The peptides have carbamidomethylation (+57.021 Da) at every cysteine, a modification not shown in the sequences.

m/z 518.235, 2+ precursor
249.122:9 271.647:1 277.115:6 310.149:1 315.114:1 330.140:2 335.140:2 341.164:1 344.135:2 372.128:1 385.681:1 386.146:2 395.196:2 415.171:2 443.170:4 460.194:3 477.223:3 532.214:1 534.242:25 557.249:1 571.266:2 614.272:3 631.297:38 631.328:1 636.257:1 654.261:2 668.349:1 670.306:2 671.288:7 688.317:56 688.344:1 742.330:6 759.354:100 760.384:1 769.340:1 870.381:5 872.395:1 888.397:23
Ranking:
1. FEAGPGCAAR - 99%
Modified residues: only the fixed ones; Elemental formula: C43H66N14O14S; Monoisotopic mass: 1034.4604 Da; Cleavages seen: 6 of 9; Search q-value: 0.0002; Stretches of unproven order: C7-R10
Fragment assignments:
- y4, 477.223
- y5, 534.242
- y6, 631.297
- y7, 688.317
- y8, 759.354
- y9, 888.397
- b2, 277.115
- y4-NH3, 460.194
- y6-NH3, 614.272
- y7-NH3, 671.288
- y8-NH3, 742.330
- y9-H2O, 870.381
- b3-H2O, 330.140
- a2, 249.122
- int. PGCA, 386.146

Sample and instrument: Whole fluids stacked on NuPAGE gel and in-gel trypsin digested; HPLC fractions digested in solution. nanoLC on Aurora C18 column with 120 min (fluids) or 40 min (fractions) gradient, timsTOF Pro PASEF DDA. Peptides were produced with trypsin as the protease. The experiment used timsTOF Pro as its mass spectrometer.